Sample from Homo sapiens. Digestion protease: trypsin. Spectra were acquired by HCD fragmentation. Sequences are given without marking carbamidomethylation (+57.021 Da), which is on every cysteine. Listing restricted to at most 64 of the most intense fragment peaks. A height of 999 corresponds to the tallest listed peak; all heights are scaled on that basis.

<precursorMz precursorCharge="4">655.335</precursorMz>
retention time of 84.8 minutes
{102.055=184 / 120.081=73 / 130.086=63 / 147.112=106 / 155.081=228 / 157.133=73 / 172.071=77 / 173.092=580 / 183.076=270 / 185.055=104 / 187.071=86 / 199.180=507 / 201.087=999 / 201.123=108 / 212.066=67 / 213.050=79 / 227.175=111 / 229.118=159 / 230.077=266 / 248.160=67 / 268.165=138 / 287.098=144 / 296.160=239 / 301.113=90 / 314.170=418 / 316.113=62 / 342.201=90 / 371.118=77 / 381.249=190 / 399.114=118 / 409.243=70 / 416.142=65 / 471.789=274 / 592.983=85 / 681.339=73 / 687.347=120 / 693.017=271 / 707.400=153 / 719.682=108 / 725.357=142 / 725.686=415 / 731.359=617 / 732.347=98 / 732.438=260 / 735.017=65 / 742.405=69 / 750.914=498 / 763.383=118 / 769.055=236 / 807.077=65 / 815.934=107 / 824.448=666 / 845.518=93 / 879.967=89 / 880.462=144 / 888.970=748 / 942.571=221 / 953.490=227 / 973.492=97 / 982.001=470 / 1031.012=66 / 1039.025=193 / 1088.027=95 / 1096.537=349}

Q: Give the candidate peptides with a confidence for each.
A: EALIDNGEEFSGRGNSPISQRITK
Match probability: 0.99

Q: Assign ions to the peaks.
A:
102.06 a1
120.08 imm. F
130.09 y1-NH3
147.11 y1
172.07 NG internal
173.09 a2
183.08 b2-H2O
187.07 GE internal
199.18 LI-CO internal
201.09 b2
201.12 IS internal
227.18 LI internal
229.12 ID internal
230.08 DN internal
248.16 y2
287.10 DNG internal
296.16 b3-H2O
301.11 NGE internal
314.17 b3
316.11 GEE internal
342.20 LID internal
409.24 b4-H2O
416.14 DNGE internal
471.79 y8²⁺
592.98 y16³⁺
693.02 y19³⁺
707.40 y13²⁺
731.36 y20³⁺
732.44 y6
742.41 y14-NH3²⁺
750.91 y14²⁺
769.06 y21³⁺
815.93 y15-NH3²⁺
824.45 y15²⁺
845.52 y7
879.97 y16-H2O²⁺
880.46 y16-NH3²⁺
888.97 y16²⁺
942.57 y8
953.49 y17²⁺
973.49 y18-NH3²⁺
982.00 y18²⁺
1039.03 y19²⁺
1088.03 y20-NH3²⁺
1096.54 y20²⁺

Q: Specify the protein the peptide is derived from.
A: Cytochrome P450 2C8 (CYP2C8, P10632), residues 85 to 108.

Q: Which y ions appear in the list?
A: y1, y2, y6, y7, y8, y13, y14, y15, y16, y17, y18, y19, y20 and y21.